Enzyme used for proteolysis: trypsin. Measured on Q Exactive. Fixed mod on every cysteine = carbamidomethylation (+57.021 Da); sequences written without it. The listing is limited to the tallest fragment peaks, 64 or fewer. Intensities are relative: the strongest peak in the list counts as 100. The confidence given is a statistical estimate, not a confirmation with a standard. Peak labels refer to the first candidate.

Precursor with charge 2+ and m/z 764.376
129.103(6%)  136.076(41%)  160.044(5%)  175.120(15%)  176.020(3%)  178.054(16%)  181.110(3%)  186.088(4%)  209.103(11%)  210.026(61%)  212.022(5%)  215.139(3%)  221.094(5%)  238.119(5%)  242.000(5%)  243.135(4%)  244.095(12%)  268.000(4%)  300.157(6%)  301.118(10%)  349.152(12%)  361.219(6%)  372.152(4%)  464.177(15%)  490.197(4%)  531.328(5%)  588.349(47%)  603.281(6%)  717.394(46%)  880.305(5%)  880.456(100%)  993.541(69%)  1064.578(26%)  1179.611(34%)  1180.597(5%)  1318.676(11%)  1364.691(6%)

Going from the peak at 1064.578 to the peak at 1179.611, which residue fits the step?
Gap of 115.033 observed, consistent with residue mass 115.027 for aspartate (D).

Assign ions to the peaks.
imm Y 136.076
y1 175.120
int. GQ 186.088
b2 221.094
int. QD 244.095
int. DAL 300.157
int. GQD 301.118
b3 349.152
y3 361.219
int. GQDA 372.152
b4 464.177
y5 531.328
y6 588.349
y7 717.394
y8 880.456
y9 993.541
y10 1064.578
y11 1179.611
y13 1364.691

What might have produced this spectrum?
1. YGQDALYEGGLSVR	confident, 99%

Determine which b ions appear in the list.
b2, b3 and b4.

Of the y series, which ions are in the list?
y1, y3, y5, y6, y7, y8, y9, y10, y11 and y13.

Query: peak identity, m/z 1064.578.
m/z 1064.578 is assigned as y10, that is, the last 10 residues (ALYEGGLSVR), charge 1+.